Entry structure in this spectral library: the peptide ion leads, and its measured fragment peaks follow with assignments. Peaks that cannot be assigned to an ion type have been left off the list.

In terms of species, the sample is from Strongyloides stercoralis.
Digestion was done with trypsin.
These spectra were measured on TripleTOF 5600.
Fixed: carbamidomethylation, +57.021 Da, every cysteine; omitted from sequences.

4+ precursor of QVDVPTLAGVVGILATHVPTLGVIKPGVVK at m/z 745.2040
110.071:2 imm H
129.102:2 y1-H2O+
171.113:2 GI internal
181.096:3 PT-H2O internal
199.109:4 PT internal
200.139:10 a2+
211.108:5 b2-NH3+
228.135:8 b2+
254.150:4 PGV internal
294.181:7 PTL-H2O internal
310.151:4 ATH internal
312.194:7 PTL internal
325.150:13 b3-H2O+
326.136:13 b3-NH3+
338.184:3 THV internal
343.162:17 b3+
353.221:4 PGVV internal
355.235:3 GILA internal
369.216:3 PTLG internal
382.244:2 KPGV internal
383.228:7 PTLA internal
409.218:4 ATHV internal
414.234:5 a4+
423.235:2 LATH internal
424.220:15 b4-H2O+
425.203:9 b4-NH3+
440.250:3 PTLAG internal
440.286:3 y9-NH3++
442.229:14 b4+
468.283:7 PTLGV internal
499.327:24 y5+
539.320:12 PTLAGV internal
581.363:4 PTLGVI internal
610.395:3 y6-NH3+
622.315:4 b6-H2O+
627.419:11 y6+
640.326:2 b6+
735.398:4 b7-H2O+
740.504:7 y7+
753.418:4 b7+
806.438:2 b8-H2O+
839.562:2 y8+
863.463:11 b9-H2O+
881.472:9 b9+
896.595:12 y9+
921.573:5 y18++
962.537:5 b10-H2O+
980.544:3 b10+
1110.724:2 y11+
1118.621:3 b12-H2O+
1207.780:92 y12+
1306.852:8 y13+
1443.902:7 y14+
1544.950:3 y15+
1615.996:14 y16+
1729.089:10 y17+
1899.184:39 y19+
1998.258:31 y20+
2154.339:22 y22+
2225.394:15 y23+
2338.476:6 y24+
2518.562:3 y26-H2O+
2536.566:100 y26+
2635.652:4 y27+
2750.658:7 y28+
2977.800:47 p+
Match confidence: secure, 99%

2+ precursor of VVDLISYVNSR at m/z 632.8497
171.148:10 a2+
175.122:1 y1+
199.145:7 b2+
199.182:1 LI-CO internal
201.122:3 IS internal
227.175:1 LI internal
229.120:4 DL internal
245.123:1 y2-NH3+
262.155:2 y2+
314.172:30 b3+
328.187:4 VDL internal
346.179:2 ISY-H2O internal
359.168:3 y3-NH3+
364.187:1 ISY internal
376.194:4 y3+
399.263:8 a4+
427.254:14 b4+
475.263:9 y4+
512.347:3 a5+
540.334:4 b5+
609.356:1 b6-H2O+
623.836:2 p-H2O++
638.316:9 y5+
725.359:100 y6+
790.438:1 b7+
838.444:41 y7+
951.525:11 y8+
1048.556:2 y9-H2O+
1066.542:48 y9+
Match confidence: secure, 99%

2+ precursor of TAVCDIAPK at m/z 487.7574
145.096:26 a2+
147.113:6 y1+
173.091:25 b2+
226.157:7 y2-H2O+
227.135:2 y2-NH3+
244.166:33 y2+
272.166:10 b3+
300.156:2 DIA internal
315.203:16 y3+
375.136:10 VCD internal
389.151:7 CDI internal
414.177:2 b4-H2O+
428.290:18 y4+
432.191:7 b4+
437.223:4 y8++
543.317:18 y5+
547.210:2 b5+
685.335:3 y6-H2O+
703.347:100 y6+
713.323:3 b7-H2O+
731.353:5 b7+
802.417:25 y7+
873.460:14 y8+
Match confidence: secure, 99%